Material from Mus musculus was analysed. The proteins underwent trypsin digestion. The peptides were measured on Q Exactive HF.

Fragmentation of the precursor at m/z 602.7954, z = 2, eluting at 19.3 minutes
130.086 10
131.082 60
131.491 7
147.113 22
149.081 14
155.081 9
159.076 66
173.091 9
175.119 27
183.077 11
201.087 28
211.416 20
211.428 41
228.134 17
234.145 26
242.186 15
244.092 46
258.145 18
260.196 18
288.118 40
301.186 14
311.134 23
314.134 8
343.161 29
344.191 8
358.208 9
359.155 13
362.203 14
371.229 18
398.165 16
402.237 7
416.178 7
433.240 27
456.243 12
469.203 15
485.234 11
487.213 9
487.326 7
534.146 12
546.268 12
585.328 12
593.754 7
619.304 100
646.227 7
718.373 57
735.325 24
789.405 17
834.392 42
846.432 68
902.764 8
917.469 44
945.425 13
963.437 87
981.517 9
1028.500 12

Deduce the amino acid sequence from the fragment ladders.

The precursor appears at m/z 602.7954 with charge 2+; its neutral mass is 1203.576 Da.

With water plus a proton (19.018) as the starting point, the y ladder from the C-terminus reads:
y1 147.113: +128.095 = K
y2 234.145: +87.032 = S
y3 362.203: +128.058 = Q
y4 433.240: +71.037 = A
y? 619.304: +186.064 = tentatively W, or A + D, or E + G, order unknown
y? 718.373: +99.069 = V
y? 789.405: +71.032 = A
y? 846.432: +57.027 = G
y? 917.469: +71.037 = A
How far from the last y ion to MH+? 287.11 = tentatively T + W, order unknown

b series, N-terminal residue first, counted from a proton (1.007):
b2 159.076: +158.069 = tentatively A + S, or G + T, order unknown
b3 288.118: +129.042 = E
b4 359.155: +71.037 = A
b5 416.178: +57.023 = G
b6 487.213: +71.035 = A

Reading, N- to C-terminus: [gap 158.069]EAGAV[gap 186.064]AQSK (unresolved stretches are given as masses).

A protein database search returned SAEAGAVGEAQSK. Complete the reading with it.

SA accounts for the 158.069 gap (calc. 158.069).
GE accounts for the 186.064 gap (calc. 186.064).
Its calculated mass is 1203.573 Da, and the precursor gives 1203.576.

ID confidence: confident
Fragment assignments: 147.113 [y1] | 234.145 [y2] | 362.203 [y3] | 433.240 [y4] | 619.304 [y6] | 718.373 [y7] | 789.405 [y8] | 846.432 [y9] | 917.469 [y10] | 159.076 [b2] | 288.118 [b3] | 359.155 [b4] | 416.178 [b5] | 487.213 [b6] | 130.086 [y1-NH3] | 344.191 [y3-H2O] | 1028.500 [y11-H2O] | 398.165 [b5-H2O] | 469.203 [b6-H2O] | 131.082 [a2] | 173.091 [int(AE-CO)] | 183.077 [int(AE-H2O)] | 201.087 [int(AE)] | 228.134 [int(GAV)]